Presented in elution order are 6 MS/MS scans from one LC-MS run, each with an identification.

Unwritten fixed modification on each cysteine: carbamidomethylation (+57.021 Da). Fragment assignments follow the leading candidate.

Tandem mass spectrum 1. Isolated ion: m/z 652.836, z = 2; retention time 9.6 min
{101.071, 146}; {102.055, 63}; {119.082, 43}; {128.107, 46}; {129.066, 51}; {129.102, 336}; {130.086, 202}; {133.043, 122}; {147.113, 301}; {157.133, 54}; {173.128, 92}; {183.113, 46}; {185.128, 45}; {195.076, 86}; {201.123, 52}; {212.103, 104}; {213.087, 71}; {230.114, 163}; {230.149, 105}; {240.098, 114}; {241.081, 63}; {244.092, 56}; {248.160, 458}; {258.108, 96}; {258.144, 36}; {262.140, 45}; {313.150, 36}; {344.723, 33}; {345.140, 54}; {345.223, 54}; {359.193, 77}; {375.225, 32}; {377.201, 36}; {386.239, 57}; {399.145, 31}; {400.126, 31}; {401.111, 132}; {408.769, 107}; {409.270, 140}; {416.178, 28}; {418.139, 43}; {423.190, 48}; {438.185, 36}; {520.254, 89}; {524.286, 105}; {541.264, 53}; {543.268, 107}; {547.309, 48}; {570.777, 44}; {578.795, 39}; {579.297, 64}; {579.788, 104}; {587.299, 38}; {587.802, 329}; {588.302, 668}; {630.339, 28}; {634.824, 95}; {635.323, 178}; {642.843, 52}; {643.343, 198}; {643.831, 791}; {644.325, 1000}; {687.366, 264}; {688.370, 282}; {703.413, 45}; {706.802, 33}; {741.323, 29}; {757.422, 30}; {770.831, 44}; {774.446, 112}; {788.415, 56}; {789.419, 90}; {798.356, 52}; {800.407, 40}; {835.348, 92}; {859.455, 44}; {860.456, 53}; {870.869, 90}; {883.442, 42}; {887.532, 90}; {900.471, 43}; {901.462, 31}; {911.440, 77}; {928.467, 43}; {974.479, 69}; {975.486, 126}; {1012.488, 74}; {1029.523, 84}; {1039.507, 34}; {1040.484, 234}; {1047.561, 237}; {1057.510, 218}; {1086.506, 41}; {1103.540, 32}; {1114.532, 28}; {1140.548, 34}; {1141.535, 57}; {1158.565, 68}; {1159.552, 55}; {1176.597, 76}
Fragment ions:
y1 +K: 147.113
y2 +T: 248.160
y3 +E: 377.201
y5 +GL: 547.309
y6 +R: 703.413
y7 +A: 774.446
y8 +L: 887.532
y9 +C: 1047.561
y9++: 524.286
y10 +E: 1176.597
b2 +QE: 258.108
b3 +C: 418.139
b8: 928.467
b9 +E: 1057.510
b10 +T: 1158.565
b10++: 579.788
y1-H2O: 129.102
y1-NH3: 130.086
y2-H2O: 230.149
y3-H2O: 359.193
y7-NH3: 757.422
b2-H2O: 240.098
b2-NH3: 241.081
b3-H2O: 400.126
b3-NH3: 401.111
b7-NH3: 798.356
b8-NH3: 911.440
b9-H2O: 1039.507
b9-NH3: 1040.484
b9-H2O++: 520.254
b10-H2O: 1140.548
b10-NH3: 1141.535
b10-H2O++: 570.777
a1: 101.071
a2: 230.114
a8: 900.471
precursor-H2O++: 643.831
precursor-NH3++: 644.325
LA-CO internal: 157.133
LA internal: 185.128
imm(E): 102.055
imm(C(cam)): 133.043
Putative peptide: QECLARGLETK
Posterior probability: 0.99
Share of listed intensity explained: 56%
Cleavages seen: 9 of 10
Measured neutral mass: 1303.657 Da

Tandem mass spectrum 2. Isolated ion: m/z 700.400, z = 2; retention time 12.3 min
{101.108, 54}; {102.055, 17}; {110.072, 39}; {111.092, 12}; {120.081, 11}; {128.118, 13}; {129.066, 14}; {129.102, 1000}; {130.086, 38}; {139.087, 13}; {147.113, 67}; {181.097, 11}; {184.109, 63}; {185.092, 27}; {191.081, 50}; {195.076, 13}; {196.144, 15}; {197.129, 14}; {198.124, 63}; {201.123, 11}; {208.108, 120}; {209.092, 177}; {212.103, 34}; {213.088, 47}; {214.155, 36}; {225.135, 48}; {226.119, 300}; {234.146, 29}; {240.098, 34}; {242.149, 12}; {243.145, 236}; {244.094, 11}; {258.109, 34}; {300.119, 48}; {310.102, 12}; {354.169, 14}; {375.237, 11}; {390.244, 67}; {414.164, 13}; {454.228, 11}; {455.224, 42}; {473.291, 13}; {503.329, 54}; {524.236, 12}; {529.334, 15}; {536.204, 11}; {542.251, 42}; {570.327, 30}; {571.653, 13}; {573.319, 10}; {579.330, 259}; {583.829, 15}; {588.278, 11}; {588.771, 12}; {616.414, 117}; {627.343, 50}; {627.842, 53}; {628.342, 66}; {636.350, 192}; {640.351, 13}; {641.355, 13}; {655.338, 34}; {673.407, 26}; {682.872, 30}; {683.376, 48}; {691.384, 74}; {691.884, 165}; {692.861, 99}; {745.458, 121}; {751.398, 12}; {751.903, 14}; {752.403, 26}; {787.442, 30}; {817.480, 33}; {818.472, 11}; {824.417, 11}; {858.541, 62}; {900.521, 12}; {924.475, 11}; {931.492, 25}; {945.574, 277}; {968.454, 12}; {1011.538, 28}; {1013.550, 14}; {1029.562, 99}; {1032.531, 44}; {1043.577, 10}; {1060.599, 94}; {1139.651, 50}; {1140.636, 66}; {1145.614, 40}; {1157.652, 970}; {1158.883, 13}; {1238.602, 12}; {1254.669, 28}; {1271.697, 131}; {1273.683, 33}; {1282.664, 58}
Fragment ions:
y1 +K: 147.113
y2 +S: 234.146
y3 +R: 390.244
y4 +I: 503.329
y5 +L: 616.414
y6 +E: 745.458
y7 +L: 858.541
y8 +S: 945.574
y8++: 473.291
y9 +D: 1060.599
y10 +P: 1157.652
y10++: 579.330
y11 +N: 1271.697
y11++: 636.350
b2 +KN: 243.145
b4 +PD: 455.224
b6 +SL: 655.338
b10++: 583.829
b11++ +S: 627.343
y1-H2O: 129.102
y1-NH3: 130.086
y9-NH3: 1043.577
y10-H2O: 1139.651
y10-NH3: 1140.636
y10-H2O++: 570.327
y11-NH3: 1254.669
y11-NH3++: 627.842
b2-H2O: 225.135
b2-NH3: 226.119
a1: 101.108
precursor-NH3++: 691.884
NP-CO internal: 184.109
PD-CO internal: 185.092
SL internal: 201.123
NP internal: 212.103
PD internal: 213.088
PDS internal: 300.119
NPDS internal: 414.164
imm(E): 102.055
y11-NH3++ 13C: 628.342
Putative peptide: KNPDSLELIRSK
Posterior probability: 0.99
Share of listed intensity explained: 75%
Cleavages seen: 11 of 11
Measured neutral mass: 1398.785 Da

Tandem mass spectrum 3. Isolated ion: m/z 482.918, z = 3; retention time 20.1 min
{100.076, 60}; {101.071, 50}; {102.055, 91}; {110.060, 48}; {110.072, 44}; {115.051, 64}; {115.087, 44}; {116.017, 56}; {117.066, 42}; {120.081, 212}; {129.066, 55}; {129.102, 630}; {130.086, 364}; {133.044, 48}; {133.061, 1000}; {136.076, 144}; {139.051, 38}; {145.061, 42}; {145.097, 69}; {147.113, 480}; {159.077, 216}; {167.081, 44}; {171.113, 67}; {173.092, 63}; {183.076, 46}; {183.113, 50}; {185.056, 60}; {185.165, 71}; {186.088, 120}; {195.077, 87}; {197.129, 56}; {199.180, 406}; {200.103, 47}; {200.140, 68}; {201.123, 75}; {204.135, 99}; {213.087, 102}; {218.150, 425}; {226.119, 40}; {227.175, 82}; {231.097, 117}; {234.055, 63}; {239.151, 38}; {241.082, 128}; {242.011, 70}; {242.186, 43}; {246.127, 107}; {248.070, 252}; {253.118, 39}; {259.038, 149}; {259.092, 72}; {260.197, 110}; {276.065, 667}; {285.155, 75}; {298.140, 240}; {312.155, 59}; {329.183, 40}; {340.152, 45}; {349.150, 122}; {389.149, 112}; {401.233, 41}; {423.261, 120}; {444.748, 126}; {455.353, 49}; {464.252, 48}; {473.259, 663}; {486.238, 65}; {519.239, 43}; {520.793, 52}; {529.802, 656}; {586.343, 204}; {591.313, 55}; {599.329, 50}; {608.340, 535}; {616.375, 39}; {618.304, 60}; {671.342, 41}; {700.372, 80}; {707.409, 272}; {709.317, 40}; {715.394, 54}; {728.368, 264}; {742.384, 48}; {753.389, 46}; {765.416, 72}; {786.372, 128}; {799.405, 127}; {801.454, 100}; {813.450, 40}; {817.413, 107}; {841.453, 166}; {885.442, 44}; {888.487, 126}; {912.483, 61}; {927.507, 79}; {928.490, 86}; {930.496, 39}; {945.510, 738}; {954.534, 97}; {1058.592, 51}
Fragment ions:
y1 +K: 147.113
y2 +A: 218.150
y5 +RIE: 616.375
y7 +GQ: 801.454
y7++: 401.233
y8 +S: 888.487
y8++: 444.748
y9 +G: 945.510
y9++: 473.259
y10 +I: 1058.592
y10++: 529.802
y11++ +L: 586.343
b2 +DC: 276.065
b3 +L: 389.149
y1-H2O: 129.102
y1-NH3: 130.086
y2-H2O: 200.140
y2-NH3: 201.123
y3-H2O: 329.183
y9-H2O: 927.507
y9-NH3: 928.490
y9-H2O++: 464.252
y10-H2O++: 520.793
a2: 248.070
imm(Q): 101.071
imm(E): 102.055
imm(C(cam)): 133.044
Putative peptide: DCLIGSGQRIEAK
Posterior probability: 0.99
Share of listed intensity explained: 45%
Cleavages seen: 8 of 12
Measured neutral mass: 1445.732 Da

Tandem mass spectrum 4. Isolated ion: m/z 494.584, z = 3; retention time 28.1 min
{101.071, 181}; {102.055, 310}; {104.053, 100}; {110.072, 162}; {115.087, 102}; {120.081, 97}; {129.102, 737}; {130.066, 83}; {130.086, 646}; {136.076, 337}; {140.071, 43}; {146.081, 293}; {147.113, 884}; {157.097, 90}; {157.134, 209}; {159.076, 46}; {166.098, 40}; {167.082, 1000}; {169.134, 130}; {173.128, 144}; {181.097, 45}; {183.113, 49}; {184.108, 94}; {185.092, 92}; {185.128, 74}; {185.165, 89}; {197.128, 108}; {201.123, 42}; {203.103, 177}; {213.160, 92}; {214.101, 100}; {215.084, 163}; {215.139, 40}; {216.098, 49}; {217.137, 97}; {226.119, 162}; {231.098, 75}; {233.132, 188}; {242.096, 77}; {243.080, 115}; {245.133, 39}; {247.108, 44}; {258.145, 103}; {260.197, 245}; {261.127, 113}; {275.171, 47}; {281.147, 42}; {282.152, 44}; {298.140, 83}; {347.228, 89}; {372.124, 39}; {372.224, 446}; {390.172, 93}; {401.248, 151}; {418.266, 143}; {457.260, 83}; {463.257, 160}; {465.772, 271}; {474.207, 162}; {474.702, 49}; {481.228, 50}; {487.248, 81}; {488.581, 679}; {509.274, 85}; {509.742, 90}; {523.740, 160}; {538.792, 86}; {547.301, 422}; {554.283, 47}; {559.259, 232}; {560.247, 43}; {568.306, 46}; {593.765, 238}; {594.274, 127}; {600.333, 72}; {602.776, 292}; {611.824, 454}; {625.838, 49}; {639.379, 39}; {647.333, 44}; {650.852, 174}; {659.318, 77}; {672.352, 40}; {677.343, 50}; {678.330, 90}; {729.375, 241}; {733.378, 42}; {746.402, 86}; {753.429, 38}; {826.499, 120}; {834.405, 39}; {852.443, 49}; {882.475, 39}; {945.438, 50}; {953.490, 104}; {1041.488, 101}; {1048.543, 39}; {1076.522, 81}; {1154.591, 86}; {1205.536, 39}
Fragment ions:
y1 +K: 147.113
y2 +L: 260.197
y3 +S: 347.228
y4 +A: 418.266
y7++ +RQV: 401.248
y8++ +E: 465.772
y9++ +Y: 547.301
y10++ +E: 611.824
y11++ +M: 677.343
y1-H2O: 129.102
y1-NH3: 130.086
y4-NH3++: 201.123
y8-NH3++: 457.260
y9-NH3++: 538.792
b2-H2O: 242.096
b2-NH3: 243.080
b3-NH3: 372.124
b7-H2O++: 474.207
b7-NH3++: 474.702
b8-H2O++: 523.740
b9-H2O++: 559.259
b10-NH3: 1205.536
b10-H2O++: 602.776
b11-H2O++: 659.318
a1: 101.071
precursor-H2O+++: 488.581
AS internal: 159.076
VAS internal: 258.145
imm(E): 102.055
imm(M): 104.053
imm(Y): 136.076
Putative peptide: QMEYERQVASLK
Posterior probability: 0.99
Share of listed intensity explained: 49%
Cleavages seen: 9 of 11
Measured neutral mass: 1480.730 Da

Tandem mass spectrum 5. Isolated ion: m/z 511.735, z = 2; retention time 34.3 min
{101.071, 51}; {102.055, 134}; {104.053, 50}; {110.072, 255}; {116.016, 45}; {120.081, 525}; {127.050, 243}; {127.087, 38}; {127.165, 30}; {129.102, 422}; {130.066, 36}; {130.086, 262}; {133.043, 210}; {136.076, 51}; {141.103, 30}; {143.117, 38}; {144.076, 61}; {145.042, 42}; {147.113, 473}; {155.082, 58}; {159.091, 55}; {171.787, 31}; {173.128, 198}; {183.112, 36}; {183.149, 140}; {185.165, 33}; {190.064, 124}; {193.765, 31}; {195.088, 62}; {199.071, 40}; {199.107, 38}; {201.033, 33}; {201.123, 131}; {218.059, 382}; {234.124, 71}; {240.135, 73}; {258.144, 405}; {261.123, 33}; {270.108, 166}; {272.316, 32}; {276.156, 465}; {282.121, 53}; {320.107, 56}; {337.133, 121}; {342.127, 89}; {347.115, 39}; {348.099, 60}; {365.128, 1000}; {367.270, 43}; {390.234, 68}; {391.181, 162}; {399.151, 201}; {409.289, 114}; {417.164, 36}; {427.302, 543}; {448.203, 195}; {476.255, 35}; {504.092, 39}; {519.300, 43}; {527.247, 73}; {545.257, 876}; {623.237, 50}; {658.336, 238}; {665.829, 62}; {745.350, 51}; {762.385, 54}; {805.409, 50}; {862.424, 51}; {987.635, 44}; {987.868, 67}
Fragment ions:
y1 +K: 147.113
y2 +E: 276.156
y3 +N[Deamidated]: 391.181
y4 +G: 448.203
y5 +P: 545.257
y6 +L: 658.336
y7 +F: 805.409
y8 +G: 862.424
b2 +CG: 218.059
b3 +F: 365.128
y1-H2O: 129.102
y1-NH3: 130.086
y2-H2O: 258.144
y5-H2O: 527.247
b3-H2O: 347.115
a1: 133.043
a2: 190.064
a3: 337.133
PG-CO internal: 127.087
PG internal: 155.082
PGN[Deamidated] internal: 270.108
PGN[Deamidated]E internal: 399.151
imm(E): 102.055
imm(F): 120.081
Putative peptide: CGFLPGN[Deamidated]EK
Posterior probability: 0.99
Share of listed intensity explained: 66%
Cleavages seen: 8 of 8
Measured neutral mass: 1021.455 Da

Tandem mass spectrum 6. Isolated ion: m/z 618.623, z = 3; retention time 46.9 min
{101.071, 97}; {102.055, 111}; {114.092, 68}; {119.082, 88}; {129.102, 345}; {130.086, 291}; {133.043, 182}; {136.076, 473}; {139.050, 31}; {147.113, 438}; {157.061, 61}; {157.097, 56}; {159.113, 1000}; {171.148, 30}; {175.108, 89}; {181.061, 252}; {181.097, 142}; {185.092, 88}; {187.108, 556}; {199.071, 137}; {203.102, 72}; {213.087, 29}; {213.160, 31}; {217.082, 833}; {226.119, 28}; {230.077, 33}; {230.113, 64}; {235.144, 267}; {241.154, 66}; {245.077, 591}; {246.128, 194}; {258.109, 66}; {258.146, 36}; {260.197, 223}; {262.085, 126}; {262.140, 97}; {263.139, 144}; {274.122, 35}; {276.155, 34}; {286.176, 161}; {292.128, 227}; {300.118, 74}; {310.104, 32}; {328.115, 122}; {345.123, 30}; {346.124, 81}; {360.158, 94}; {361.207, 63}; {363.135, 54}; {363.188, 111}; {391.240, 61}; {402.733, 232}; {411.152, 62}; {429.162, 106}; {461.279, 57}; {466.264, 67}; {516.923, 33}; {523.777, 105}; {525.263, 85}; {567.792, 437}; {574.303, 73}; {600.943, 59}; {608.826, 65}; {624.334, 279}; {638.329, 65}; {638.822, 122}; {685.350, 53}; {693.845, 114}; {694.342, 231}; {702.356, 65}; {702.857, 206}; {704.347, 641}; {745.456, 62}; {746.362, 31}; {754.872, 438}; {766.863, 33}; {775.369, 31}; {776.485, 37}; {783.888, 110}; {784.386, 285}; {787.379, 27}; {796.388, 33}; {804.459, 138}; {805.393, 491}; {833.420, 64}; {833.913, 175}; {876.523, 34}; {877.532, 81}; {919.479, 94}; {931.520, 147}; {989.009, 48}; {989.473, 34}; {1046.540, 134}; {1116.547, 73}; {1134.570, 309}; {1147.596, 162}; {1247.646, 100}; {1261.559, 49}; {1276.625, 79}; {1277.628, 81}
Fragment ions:
y1 +K: 147.113
y2 +E: 276.155
y3 +S: 363.188
y7: 804.459
y7++: 402.733
y8 +D: 919.479
y10 +SQ: 1134.570
y10++: 567.792
y11 +I: 1247.646
y11++: 624.334
y12++ +C: 704.347
y13++ +T: 754.872
y14++ +T: 805.393
b2 +DE: 245.077
b3 +T: 346.124
y1-H2O: 129.102
y1-NH3: 130.086
y2-H2O: 258.146
y10-H2O: 1116.547
y13-NH3++: 746.362
y14-H2O++: 796.388
b3-H2O: 328.115
b4-H2O: 429.162
a2: 217.082
TTC-H2O internal: 345.123
TTC internal: 363.135
imm(Q): 101.071
imm(E): 102.055
imm(C(cam)): 133.043
Putative peptide: DETTCISQDTRALSEK
Posterior probability: 0.99
Share of listed intensity explained: 45%
Cleavages seen: 10 of 15
Measured neutral mass: 1852.847 Da

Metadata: Sample origin: Homo sapiens. Sample details: method: Q Exactive, LC-MS/MS. Proteins were subjected to digestion with trypsin. The fragmentation method was HCD.